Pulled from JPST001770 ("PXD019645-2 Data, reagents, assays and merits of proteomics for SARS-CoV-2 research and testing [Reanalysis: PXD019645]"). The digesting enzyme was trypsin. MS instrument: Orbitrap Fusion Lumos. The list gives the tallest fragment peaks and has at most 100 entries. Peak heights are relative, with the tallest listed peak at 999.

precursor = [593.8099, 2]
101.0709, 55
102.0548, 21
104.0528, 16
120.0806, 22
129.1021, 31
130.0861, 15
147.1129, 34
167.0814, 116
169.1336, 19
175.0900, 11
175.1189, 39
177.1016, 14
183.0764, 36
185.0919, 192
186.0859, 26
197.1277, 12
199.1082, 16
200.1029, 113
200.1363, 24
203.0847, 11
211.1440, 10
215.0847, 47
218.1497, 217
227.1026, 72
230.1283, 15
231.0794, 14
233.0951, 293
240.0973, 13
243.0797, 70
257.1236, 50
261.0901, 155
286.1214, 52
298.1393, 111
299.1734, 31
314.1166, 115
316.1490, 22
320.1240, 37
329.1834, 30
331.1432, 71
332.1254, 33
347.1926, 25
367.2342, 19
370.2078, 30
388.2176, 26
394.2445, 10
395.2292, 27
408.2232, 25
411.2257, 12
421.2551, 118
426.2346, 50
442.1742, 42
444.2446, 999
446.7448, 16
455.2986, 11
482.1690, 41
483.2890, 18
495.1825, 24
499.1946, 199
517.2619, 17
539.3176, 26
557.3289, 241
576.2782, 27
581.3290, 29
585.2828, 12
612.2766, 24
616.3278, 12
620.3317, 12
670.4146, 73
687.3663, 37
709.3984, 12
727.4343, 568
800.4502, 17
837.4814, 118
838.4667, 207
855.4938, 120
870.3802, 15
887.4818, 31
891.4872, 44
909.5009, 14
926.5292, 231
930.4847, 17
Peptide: EMAQGLLPEAK
ID confidence: 99%
PTMs: none | Chemical formula: C51H87N13O17S | Monoisotopic mass: 1185.6064 Da | Cleavages seen: 9 of 10 | Precursor neutral mass: 1185.605 Da | Residues the ladder does not order: E1-M2
Assignments: 147.1129 [y1 +K]; 218.1497 [y2 +A]; 347.1926 [y3 +E]; 444.2446 [y4 +P]; 557.3289 [y5 +L]; 670.4146 [y6 +L]; 727.4343 [y7 +G]; 855.4938 [y8 +Q]; 926.5292 [y9 +A]; 261.0901 [b2 +EM]; 332.1254 [b3 +A]; 129.1021 [y1-18]; 130.0861 [y1-17]; 329.1834 [y3-18]; 426.2346 [y4-18]; 539.3176 [y5-18]; 837.4814 [y8-18]; 838.4667 [y8-17]; 909.5009 [y9-17]; 243.0797 [b2-18]; 314.1166 [b3-18]; 442.1742 [b4-18]; 499.1946 [b5-18]; 612.2766 [b6-18]; 102.0548 [a1]; 233.0951 [a2]; 175.0900 [internal-MA-28]; 186.0859 [internal-QG]; 199.1082 [internal-PE-28]; 200.1029 [internal-AQ]; 203.0847 [internal-MA]; 211.1440 [internal-LP]; 227.1026 [internal-PE]; 257.1236 [internal-AQG]; 298.1393 [internal-PEA]; 299.1734 [internal-QGL]; 331.1432 [internal-MAQ]; 370.2078 [internal-AQGL]; 411.2257 [internal-LPEA]; 101.0709 [immonium Q]; 104.0528 [immonium M]